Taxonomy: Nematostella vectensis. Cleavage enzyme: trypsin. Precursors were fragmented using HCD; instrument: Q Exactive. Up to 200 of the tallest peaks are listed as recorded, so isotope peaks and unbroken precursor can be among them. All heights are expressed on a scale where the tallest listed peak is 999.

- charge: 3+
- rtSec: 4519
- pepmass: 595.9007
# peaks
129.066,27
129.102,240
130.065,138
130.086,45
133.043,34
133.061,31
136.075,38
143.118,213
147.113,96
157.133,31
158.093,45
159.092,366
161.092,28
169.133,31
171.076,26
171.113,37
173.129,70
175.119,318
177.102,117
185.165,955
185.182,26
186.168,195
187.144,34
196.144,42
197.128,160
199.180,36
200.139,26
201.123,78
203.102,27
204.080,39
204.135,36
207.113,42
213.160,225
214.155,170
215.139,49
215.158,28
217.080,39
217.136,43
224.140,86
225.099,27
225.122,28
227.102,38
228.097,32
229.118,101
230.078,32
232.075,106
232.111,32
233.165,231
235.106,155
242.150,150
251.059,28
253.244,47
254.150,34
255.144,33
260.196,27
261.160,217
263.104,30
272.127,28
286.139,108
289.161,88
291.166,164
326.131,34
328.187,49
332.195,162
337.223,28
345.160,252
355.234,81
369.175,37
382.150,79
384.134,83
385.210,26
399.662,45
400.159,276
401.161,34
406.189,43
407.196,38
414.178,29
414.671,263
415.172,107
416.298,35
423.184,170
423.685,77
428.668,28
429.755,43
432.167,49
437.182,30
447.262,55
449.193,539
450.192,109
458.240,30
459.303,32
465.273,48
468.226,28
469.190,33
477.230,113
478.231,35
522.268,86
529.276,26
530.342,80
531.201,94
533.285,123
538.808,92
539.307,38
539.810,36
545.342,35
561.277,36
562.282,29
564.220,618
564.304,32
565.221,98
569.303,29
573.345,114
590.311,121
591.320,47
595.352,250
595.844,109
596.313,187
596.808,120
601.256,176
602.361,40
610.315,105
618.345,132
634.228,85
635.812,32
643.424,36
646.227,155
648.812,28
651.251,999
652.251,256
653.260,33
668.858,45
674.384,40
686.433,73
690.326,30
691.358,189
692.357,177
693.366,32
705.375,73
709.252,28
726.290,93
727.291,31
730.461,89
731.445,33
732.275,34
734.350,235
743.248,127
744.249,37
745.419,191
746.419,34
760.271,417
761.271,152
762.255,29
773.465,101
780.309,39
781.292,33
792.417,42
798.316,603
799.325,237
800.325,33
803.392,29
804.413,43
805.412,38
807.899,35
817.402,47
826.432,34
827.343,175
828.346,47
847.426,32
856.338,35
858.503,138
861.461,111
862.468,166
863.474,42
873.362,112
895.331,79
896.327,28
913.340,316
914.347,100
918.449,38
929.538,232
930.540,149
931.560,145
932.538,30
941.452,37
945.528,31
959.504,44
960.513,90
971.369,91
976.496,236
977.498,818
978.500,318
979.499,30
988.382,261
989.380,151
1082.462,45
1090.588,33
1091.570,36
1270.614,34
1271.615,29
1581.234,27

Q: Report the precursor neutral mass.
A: M = (m/z − 1.00728) × 3 = 1784.680 Da.

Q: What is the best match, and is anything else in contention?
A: {"FDHMDNLDFSDC(cam)NR": "confident"}

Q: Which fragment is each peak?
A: 175.119 [y1], 289.161 [y2], 449.193 [y3], 225.099 [y3++], 564.220 [y4], 651.251 [y5], 326.131 [y5++], 798.316 [y6], 399.662 [y6++], 913.340 [y7], 263.104 [b2], 400.159 [b3], 531.201 [b4], 646.227 [b5], 760.271 [b6], 873.362 [b7], 437.182 [b7++], 988.382 [b8], 158.093 [y1-NH3], 432.167 [y3-NH3], 634.228 [y5-NH3], 780.309 [y6-H2O], 781.292 [y6-NH3], 895.331 [y7-H2O], 382.150 [b3-H2O], 743.248 [b6-NH3], 856.338 [b7-NH3], 428.668 [b7-NH3++], 235.106 [a2], 732.275 [a6], 384.134 [int DHM], 133.043 [Imm-C(cam)], 401.161 [b3 isotope], 450.192 [y3 isotope], 565.221 [y4 isotope], 652.251 [y5 isotope], 653.260 [y5 2nd isotope], 744.249 [b6-NH3 isotope], 761.271 [b6 isotope], 799.325 [y6 isotope], 800.325 [y6 2nd isotope], 896.327 [y7-H2O isotope], 914.347 [y7 isotope], 989.380 [b8 isotope]

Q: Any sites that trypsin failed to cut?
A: Count: 0.

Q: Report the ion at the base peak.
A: You are looking at y5 at m/z 651.251, which corresponds to the last 5 residues (SDCNR), charge 1+.

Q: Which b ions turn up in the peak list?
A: b2, b3, b4, b5, b6, b7 and b8.